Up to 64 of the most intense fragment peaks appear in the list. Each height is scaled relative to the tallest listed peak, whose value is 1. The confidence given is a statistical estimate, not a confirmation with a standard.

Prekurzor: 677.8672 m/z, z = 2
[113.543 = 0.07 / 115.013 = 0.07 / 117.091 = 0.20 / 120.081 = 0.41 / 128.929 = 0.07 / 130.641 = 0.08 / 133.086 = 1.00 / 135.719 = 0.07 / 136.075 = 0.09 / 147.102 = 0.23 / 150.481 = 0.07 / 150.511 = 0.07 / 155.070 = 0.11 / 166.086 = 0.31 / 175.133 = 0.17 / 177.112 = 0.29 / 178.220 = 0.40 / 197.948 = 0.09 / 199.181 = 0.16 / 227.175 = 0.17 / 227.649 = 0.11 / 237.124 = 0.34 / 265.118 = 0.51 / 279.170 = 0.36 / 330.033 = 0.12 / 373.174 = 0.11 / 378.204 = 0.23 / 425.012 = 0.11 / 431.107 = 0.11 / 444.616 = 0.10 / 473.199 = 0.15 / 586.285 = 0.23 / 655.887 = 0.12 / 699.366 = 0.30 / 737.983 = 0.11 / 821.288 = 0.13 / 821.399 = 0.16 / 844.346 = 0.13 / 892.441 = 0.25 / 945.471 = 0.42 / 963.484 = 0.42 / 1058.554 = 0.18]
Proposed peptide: TYLLGSDAAALLF (99%)
Modifications: none
Mass error: +1.3 ppm
Matched intensity: 47%
Cleavages seen: 7 of 12
Observed mass: 1353.720 Da
Residues the ladder does not order: T1-Y2, L4-A8
Peak annotations:
immonium F	120.081
immonium Y	136.075
y1	166.086
internal LL-CO	199.181
internal LL	227.175
a2	237.124
b2	265.118
y2	279.170
internal LGSD	373.174
b3	378.204
b8	821.399
b9	892.441
b10-H2O	945.471
b10	963.484
b11-H2O	1058.554

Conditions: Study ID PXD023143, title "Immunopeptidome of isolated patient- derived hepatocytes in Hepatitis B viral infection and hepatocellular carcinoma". Sample organism: Homo sapiens. Sample details: extract: HLA-I bound peptides (immunoprecipitation). Enzyme: none (no digestion step). Spectra from Orbitrap Fusion Lumos, fragmentation method HCD.